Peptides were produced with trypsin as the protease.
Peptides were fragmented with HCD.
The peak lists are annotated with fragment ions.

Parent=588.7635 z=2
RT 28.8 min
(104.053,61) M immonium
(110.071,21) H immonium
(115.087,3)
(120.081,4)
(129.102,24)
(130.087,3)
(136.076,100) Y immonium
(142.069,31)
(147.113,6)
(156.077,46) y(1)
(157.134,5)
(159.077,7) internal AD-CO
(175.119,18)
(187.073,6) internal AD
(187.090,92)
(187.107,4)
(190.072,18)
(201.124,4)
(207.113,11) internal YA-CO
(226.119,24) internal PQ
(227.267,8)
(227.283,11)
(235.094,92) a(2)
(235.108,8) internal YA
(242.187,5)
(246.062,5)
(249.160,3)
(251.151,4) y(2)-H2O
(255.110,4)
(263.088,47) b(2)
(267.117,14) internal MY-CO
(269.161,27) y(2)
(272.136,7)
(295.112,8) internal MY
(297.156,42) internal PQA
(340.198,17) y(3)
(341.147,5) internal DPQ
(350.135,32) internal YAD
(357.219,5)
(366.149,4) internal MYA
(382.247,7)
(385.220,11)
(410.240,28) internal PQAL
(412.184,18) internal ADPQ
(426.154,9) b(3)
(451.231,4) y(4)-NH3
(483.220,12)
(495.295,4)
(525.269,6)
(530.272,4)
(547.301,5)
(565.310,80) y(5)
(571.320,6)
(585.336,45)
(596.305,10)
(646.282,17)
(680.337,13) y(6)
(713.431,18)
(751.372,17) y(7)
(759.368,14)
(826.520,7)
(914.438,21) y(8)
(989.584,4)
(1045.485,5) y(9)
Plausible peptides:
  MMYADPQALH (firm, 99%)
Modified residues: none; Calculated monoisotopic mass: 1175.5104 Da; Error: +1.8 ppm; Observed mass: 1175.512 Da; Peptide ends: one end was not made by the enzyme